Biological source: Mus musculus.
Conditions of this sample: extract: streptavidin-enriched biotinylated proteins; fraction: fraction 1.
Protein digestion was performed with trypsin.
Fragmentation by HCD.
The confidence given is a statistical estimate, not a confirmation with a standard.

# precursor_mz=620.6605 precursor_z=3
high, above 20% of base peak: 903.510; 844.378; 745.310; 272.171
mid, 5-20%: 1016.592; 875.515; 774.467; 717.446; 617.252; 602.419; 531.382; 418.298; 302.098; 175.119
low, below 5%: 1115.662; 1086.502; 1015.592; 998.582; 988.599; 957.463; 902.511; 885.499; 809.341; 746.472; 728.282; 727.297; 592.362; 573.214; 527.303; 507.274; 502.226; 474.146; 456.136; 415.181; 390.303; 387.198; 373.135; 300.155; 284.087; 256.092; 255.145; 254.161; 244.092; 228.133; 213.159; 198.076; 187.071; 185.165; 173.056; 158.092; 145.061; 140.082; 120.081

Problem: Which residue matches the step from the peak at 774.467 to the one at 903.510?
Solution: Here the gap is 129.043, a match for glutamate (E) with its residue mass of 129.043.

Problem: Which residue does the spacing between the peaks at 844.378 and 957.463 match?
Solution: The gap is 113.085, which matches leucine or isoleucine (L/I), residue mass 113.084.

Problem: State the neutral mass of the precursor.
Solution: The expression (m/z − 1.00728) × 3 evaluates to 1858.960 Da.

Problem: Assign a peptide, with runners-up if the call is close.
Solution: [TMTpro]-ILAN[Deamidated]GEIVQDDDPR (confidence 99%)

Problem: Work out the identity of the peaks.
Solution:
145.061  internal N[Deamidated]G-CO
158.092  y1-NH3
173.056  internal N[Deamidated]G
175.119  y1
185.165  internal IV-CO
187.071  internal AN[Deamidated]
213.159  internal IV
228.133  internal VQ
244.092  internal QD
254.161  y2-H2O
255.145  y2-NH3
272.171  y2
284.087  internal N[Deamidated]GE-H2O
300.155  internal LAN[Deamidated]
302.098  internal N[Deamidated]GE
373.135  internal AN[Deamidated]GE
387.198  y3
390.303  a1
415.181  internal N[Deamidated]GEI
418.298  b1
474.146  internal QDDD
502.226  y4
531.382  b2
602.419  b3
617.252  y5
717.446  b4
727.297  y6-H2O
728.282  y6-NH3
745.310  y6
746.472  a5
774.467  b5
844.378  y7
875.515  a6
885.499  b6-H2O
903.510  b6
957.463  y8
988.599  a7
998.582  b7-H2O
1016.592  b7
1086.502  y9
1115.662  b8

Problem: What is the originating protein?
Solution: Protein FAM241B (Fam241b, Q9D882), residues 4 to 17.

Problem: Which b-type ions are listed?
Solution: b1, b2, b3, b4, b5, b6, b7 and b8.